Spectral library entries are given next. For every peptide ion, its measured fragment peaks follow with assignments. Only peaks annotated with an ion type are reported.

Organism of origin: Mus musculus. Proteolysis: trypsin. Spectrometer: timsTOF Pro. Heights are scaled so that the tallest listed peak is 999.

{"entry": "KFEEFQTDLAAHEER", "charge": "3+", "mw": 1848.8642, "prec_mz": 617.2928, "peaks": [[513.234, 27, "b8^2"], [521.250, 41, "y9^2"], [570.261, 46, "y4"], [641.296, 102, "y5"], [712.334, 60, "y6"], [779.351, 29, "y13-NH3^2"], [791.361, 28, "b6-H2O"], [809.377, 42, "b6"], [940.447, 57, "y8"], [1025.468, 69, "b8"], [1316.629, 40, "y11"], [1721.767, 101, "y14"], [1849.877, 999, "prec"]]}
Certainty: firm, 99%